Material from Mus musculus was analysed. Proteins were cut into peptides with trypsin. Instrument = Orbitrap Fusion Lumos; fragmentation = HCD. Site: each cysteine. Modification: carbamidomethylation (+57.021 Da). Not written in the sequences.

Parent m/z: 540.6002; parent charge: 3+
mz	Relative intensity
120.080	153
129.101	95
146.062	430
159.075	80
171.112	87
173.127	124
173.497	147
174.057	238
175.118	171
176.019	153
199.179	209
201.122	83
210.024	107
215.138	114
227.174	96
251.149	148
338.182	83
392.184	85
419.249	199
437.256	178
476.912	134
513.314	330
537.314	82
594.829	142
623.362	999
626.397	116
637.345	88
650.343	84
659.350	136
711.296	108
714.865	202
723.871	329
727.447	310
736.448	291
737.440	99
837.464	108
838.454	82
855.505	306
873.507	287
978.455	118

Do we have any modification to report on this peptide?
Yes, the peptide carries acetylation on the N-terminus.

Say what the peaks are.
y1: 175.118
y5: 623.362
y6: 736.448
y7: 873.507
y7^2+: 437.256
y9^2+: 537.314
y10^2+: 594.829
y11^2+: 659.350
y12^2+: 723.871
b1: 174.057
y11-18^2+: 650.343
y12-18^2+: 714.865
a1: 146.062
SI-28 internal: 173.127
SI internal: 201.122
IH internal: 251.149
SIH internal: 338.182

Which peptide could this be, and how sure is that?
[Acetyl]-MEEDSIHLPTHLR, probability 99%